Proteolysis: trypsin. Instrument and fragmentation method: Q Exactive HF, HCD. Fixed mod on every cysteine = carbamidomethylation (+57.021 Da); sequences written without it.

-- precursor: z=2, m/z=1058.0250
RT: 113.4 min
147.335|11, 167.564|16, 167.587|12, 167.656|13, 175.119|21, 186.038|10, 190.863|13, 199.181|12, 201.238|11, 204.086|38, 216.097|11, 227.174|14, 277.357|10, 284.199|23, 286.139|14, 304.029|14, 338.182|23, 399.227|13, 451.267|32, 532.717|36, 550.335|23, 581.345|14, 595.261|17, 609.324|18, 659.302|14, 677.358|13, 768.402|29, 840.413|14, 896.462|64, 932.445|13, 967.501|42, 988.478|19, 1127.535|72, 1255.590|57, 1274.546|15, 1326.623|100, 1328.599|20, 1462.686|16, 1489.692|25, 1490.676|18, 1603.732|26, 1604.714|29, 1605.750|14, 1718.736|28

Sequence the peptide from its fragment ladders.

The precursor appears at m/z 1058.0250 with charge 2+; its neutral mass is 2114.035 Da.

For the y series, read from the C-terminus and start from water plus a proton (19.018):
y1 175.119: +156.101 = R
y2 338.182: +163.063 = Y
y3 451.267: +113.085 = L/I
y4 550.335: +99.068 = V
y6 768.402: +218.067 = a gap consistent with A + M(+15.99), or M + S
y? 896.462: +128.060 = a gap consistent with Q, or A + G
y? 967.501: +71.039 = A
y? 1127.535: +160.034 = C(+57.02)
y? 1255.590: +128.055 = Q
y? 1326.623: +71.033 = A
y? 1489.692: +163.069 = Y
y? 1603.732: +114.040 = N
From the last y ion to the intact peptide (MH+): 511.31 = residues left unassigned

b fragments, read from the N-terminus, starting with one proton (1.007):
b2 227.174: +226.167 = perhaps L/I + L/I
b3 284.199: +57.025 = G

b 284.199 plus y 1603.732 differs from the neutral mass plus two protons by 228.12 = a gap consistent with D + L/I, or E + V

The steps fix <gap 226.167>G<gap 228.12>NYAQCA<gap 128.060><gap 218.067>VLYR, where a mass stands for residues that they leave open. L is written for L/I.

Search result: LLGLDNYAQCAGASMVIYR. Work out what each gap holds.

226.167 Da is LL, whose residues add up to 226.168.
228.12 Da is LD, whose residues add up to 228.111.
128.060 Da is GA, whose residues add up to 128.059.
218.067 Da is SM, whose residues add up to 218.073.
The peptide's calculated mass is 2114.029 Da.

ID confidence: 0.99
Ions assigned: 1326.623: y12 | 1127.535: y10 | 896.462: y8 | 1255.590: y11 | 967.501: y9 | 451.267: y3 | 768.402: y6 | 1718.736: y15 | 1603.732: y14 | 1489.692: y13 | 284.199: b3 | 550.335: y4 | 338.182: y2 | 175.119: y1 | 609.324: b6-NH3 | 227.174: b2 | 286.139: int(GLD) | 199.181: a2 | 216.097: int(GAS)